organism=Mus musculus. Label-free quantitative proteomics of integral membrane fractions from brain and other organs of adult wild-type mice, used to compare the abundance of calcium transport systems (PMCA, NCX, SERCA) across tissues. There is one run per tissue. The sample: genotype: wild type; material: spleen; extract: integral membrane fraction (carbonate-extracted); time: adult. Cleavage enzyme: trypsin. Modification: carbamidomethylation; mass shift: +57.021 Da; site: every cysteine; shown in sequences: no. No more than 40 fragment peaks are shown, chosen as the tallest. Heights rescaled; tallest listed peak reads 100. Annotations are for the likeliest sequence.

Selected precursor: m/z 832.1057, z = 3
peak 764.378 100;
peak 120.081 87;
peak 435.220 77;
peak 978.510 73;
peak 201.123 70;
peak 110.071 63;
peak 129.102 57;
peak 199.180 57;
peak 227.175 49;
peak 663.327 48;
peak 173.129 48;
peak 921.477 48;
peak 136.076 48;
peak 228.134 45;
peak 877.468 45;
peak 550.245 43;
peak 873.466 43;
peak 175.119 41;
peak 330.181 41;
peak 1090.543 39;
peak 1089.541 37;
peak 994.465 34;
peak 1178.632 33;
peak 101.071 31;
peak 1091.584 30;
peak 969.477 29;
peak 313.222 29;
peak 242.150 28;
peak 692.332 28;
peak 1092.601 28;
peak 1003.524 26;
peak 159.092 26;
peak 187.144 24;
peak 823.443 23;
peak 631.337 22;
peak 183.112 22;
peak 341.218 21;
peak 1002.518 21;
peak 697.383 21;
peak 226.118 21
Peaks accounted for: y5+ = 550.25, y6+ +L = 663.33, y7+ +T = 764.38, y8+ +L = 877.47, y9+ +T = 978.51, y10+ +L = 1091.58, y11+ +S = 1178.63, b2+ +VT = 201.12, b4+ +FS = 435.22, y1-H2O+ = 129.10, b2-H2O+ = 183.11, b3-H2O+ = 330.18, a2+ = 173.13, internal LL-CO = 199.18, internal LL = 227.18, internal LQ = 242.15, imm(Q) = 101.07, imm(F) = 120.08
Best hit: VTFSPGTSLLQGQSLTLTLDSNSK (confidence 0.90)
Molecular formula: C108H180N28O39; Precursor error: -0.4 ppm; Share of listed intensity explained: 57%; Residues whose order the peaks leave open: V1-T2, F3-S4, P5-Q13, D20-K24